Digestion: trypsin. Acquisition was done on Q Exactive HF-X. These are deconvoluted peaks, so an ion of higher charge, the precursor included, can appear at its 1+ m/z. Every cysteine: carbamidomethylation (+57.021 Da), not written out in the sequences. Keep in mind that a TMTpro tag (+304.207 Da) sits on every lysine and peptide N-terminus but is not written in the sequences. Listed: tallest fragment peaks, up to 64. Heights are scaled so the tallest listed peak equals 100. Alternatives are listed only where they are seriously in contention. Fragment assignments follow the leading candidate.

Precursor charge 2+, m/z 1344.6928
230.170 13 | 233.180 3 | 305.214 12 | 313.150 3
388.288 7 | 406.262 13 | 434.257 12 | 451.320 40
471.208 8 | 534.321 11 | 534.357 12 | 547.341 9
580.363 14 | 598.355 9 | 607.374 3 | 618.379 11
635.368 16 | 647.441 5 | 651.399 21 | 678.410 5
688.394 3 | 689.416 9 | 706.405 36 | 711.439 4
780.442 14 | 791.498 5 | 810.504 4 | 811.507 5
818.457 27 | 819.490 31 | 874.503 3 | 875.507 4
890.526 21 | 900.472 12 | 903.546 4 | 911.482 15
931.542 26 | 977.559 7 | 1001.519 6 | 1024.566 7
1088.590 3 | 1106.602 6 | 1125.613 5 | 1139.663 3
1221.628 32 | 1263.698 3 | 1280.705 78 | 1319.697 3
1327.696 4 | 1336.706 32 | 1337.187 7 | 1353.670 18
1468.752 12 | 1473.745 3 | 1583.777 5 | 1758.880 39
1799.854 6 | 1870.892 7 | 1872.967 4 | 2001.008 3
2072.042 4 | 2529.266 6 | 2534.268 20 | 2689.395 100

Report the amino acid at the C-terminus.
That is lysine (K).

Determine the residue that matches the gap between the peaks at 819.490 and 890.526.
A residue mass of 71.037, that of alanine (A), matches the observed gap of 71.036.

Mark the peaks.
y1 +K 451.320
y2 +E 580.363
y3 +A 651.399
y4 +E 780.442
y5 +M 911.482
y6 +L 1024.566
y7 +T 1125.613
y9 +PN 1336.706
b1 +T 406.262
b2 +Q 534.321
b3 +T 635.368
b4 +A 706.405
b5 +I 819.490
b6 +A 890.526
b7 +S 977.559
b8 +E 1106.602
b9 +D 1221.628
b4-H2O 688.394
b8-H2O 1088.590
a3 607.374
a4 678.410
a5 791.498
int. PNT 313.150
tag ion 305.214

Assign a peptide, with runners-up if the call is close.
TQTAIASEDMPNTLMEAEK 0.99